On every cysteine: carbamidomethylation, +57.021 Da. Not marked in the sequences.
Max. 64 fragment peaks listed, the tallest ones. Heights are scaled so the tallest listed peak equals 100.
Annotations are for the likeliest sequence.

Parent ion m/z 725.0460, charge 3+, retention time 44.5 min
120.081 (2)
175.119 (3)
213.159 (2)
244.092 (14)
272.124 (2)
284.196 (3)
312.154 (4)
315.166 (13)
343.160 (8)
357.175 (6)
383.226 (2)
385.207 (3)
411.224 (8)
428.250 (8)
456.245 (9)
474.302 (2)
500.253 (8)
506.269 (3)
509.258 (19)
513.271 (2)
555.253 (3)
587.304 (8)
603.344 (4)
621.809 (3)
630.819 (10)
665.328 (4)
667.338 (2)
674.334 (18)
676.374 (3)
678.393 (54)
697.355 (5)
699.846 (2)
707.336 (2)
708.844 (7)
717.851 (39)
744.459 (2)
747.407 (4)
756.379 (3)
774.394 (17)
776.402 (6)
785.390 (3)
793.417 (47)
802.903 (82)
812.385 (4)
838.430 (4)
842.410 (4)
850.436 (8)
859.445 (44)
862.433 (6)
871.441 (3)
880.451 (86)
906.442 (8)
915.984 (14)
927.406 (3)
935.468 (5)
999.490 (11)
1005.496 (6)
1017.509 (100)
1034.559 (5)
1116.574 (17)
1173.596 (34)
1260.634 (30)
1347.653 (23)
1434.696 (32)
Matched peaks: {"175.119": "y(1)", "474.302": "y(4)", "678.393": "y(6)", "793.417": "y(7)", "880.451": "y(8)", "1017.509": "y(9)", "509.258": "y(9)^2", "1116.574": "y(10)", "1173.596": "y(11)", "587.304": "y(11)^2", "1260.634": "y(12)", "630.819": "y(12)^2", "1347.653": "y(13)", "674.334": "y(13)^2", "1434.696": "y(14)", "717.851": "y(14)^2", "774.394": "y(15)^2", "802.903": "y(16)^2", "859.445": "y(17)^2", "915.984": "y(18)^2", "244.092": "b(3)", "343.160": "b(4)", "456.245": "b(5)", "862.433": "y(8)-H2O", "999.490": "y(9)-H2O", "500.253": "y(9)-H2O^2", "621.809": "y(12)-H2O^2", "665.328": "y(13)-H2O^2", "708.844": "y(14)-H2O^2", "850.436": "y(17)-H2O^2", "315.166": "a(4)", "428.250": "a(5)", "213.159": "internal-VL", "272.124": "internal-GDV", "284.196": "internal-LLG", "385.207": "internal-GDVL", "120.081": "imm. F"}
Match: AGDVLLGLSSSGVHSN[+0.9840]GFSLVR
How sure: 0.99
Modified residues: deamidation on N16
Elemental formula: C94H153N27O32
Theoretical neutral mass: 2172.1175 Da
Explained intensity: 88%
Stretches of unproven order: A1-D3, G17-F18, S19-V21

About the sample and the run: The material is from Polytomella sp. SAG 198.80. The sample: strain: SAG 198.80; material: cells; medium: HBP medium with butyrate (1 gC/L); time: exponential growth phase. The digest was prepared with trypsin. Acquired on Q Exactive HF.